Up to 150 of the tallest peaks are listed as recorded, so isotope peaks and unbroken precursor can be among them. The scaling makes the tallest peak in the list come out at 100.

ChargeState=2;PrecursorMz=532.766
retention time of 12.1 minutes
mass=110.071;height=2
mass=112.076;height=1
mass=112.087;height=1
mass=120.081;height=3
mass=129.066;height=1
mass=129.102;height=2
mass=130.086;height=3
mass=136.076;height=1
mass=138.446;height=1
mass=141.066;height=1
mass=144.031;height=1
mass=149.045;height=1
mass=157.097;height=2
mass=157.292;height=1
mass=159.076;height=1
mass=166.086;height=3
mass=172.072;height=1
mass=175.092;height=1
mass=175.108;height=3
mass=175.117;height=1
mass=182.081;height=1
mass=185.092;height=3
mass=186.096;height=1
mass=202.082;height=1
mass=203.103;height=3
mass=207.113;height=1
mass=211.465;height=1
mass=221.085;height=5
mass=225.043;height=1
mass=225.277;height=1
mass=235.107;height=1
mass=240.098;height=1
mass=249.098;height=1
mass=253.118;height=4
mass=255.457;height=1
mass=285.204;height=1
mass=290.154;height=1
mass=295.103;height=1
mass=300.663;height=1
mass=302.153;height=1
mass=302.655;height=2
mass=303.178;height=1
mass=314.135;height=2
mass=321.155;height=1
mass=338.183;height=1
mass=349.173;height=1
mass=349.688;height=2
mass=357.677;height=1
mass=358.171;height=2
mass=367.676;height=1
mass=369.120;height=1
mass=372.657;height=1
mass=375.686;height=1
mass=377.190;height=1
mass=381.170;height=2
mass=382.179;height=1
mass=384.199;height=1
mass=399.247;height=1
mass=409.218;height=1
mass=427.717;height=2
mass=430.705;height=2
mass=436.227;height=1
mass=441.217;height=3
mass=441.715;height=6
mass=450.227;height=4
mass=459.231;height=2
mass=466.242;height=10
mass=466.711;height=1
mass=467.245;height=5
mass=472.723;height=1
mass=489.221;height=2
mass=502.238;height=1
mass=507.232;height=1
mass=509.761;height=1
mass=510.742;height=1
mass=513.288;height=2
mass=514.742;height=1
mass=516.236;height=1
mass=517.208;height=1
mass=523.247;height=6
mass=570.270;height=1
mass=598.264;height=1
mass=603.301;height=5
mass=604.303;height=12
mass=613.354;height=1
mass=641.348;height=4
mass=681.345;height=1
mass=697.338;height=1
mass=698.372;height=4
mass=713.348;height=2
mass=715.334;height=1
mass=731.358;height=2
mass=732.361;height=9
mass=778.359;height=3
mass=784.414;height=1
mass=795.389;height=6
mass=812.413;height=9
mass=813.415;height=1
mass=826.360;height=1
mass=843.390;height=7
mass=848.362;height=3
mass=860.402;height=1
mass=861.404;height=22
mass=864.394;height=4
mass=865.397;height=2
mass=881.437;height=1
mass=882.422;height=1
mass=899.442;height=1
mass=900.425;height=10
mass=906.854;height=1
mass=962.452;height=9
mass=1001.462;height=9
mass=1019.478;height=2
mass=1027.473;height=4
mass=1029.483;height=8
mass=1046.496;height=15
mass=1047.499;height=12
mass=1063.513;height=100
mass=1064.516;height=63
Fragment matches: 166.086: y1, 253.118: y2, 285.204: b2, 399.247: b3, 513.288: b4, 641.348: b5, 698.372: b6, 349.688: b6(2+), 812.413: b7, 899.442: b8, 450.227: b8(2+), 235.107: y2-H2O, 681.345: b6-NH3, 795.389: b7-NH3, 881.437: b8-H2O, 882.422: b8-NH3, 441.217: b8-H2O(2+), 441.715: b8-NH3(2+), 613.354: a5, 784.414: a7, 112.087: immonium R-NH3, 120.081: immonium F, 813.415: b7+i
Match: RKNNQGNSF
Match probability: 90%
Molecular formula: C43H69N17O15
Calculated monoisotopic mass: 1063.5159 Da
Intensity explained: 13%
Species: Homo sapiens
Stretches of unproven order: R1-K2
Apparently also in the isolation window: TTEQHGARY/2 at m/z 531.75, with 182.081: y1, 203.103: b2, 338.183: y2, 409.218: y3, 466.242: y4, 603.301: y5, 731.358: y6, 860.402: y7

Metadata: The sample was prepared from Homo sapiens. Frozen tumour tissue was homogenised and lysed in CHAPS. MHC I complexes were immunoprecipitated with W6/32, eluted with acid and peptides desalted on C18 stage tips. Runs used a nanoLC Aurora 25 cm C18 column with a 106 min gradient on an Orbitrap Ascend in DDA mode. Keep in mind that nobody digested this sample with a protease before measuring it. What were the spectra measured on? Orbitrap Ascend.